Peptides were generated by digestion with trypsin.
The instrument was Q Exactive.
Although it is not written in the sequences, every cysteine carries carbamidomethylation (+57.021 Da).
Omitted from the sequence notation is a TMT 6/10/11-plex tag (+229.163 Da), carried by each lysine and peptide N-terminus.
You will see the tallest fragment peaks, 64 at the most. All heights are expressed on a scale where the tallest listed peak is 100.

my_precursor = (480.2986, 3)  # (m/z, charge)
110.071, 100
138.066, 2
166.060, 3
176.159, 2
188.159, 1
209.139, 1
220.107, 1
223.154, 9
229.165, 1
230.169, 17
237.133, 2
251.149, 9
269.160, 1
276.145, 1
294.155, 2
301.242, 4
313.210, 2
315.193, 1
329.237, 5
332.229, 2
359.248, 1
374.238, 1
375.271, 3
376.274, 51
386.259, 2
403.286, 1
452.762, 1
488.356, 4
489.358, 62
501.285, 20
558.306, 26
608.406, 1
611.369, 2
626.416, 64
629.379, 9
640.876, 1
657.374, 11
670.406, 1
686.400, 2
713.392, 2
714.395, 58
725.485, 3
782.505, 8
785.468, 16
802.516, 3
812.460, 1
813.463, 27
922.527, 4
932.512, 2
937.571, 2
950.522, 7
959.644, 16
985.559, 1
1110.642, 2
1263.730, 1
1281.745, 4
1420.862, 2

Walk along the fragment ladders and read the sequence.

Precursor m/z = 480.2986, charge = 3+, neutral mass = 1437.874 Da.

The y-ion series, read from the C-terminus, with a start of 19.018 (water plus a proton):
y1 376.274: +357.256 = K(+229.16)
y2 489.358: +113.084 = L/I
y3 626.416: +137.058 = H
y4 725.485: +99.069 = V
y5 782.505: +57.020 = G
y? 1110.642: +328.137 = an unassigned stretch
From: last y ion; to: whole peptide (MH+); difference: 328.24 = V with the terminal +229.16

b series (read from the N-terminus; start 1.007, a proton):
b1 329.237: +328.230 = V with the terminal +229.16
b2 386.259: +57.022 = G
b3 501.285: +115.026 = D
b4 558.306: +57.021 = G
b5 657.374: +99.068 = V
b6 714.395: +57.021 = G
b7 813.463: +99.068 = V
b8 950.522: +137.059 = H
How far from the last b ion to MH+ minus water? 470.35 = possibly K(+229.16) + L/I

The peptide VGDGVGVHLK is the match, with a theoretical mass of 1437.871 Da. The ladders do not distinguish L from I.

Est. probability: 0.99
Peak identities: {"imm. H": 110.071, "internal VH-CO": 209.139, "internal HL-CO": 223.154, "tag ion": 230.169, "internal VH": 237.133, "internal HL": 251.149, "internal GVH": 294.155, "a1": 301.242, "b1": 329.237, "y1-NH3": 359.248, "y1": 376.274, "b2": 386.259, "y2": 489.358, "b3": 501.285, "b4": 558.306, "y3-H2O": 608.406, "y3": 626.416, "a5": 629.379, "b5": 657.374, "a6": 686.400, "b6": 714.395, "y4": 725.485, "y5": 782.505, "a7": 785.468, "b7": 813.463, "a8": 922.527, "b8-H2O": 932.512, "b8": 950.522, "y9": 1110.642}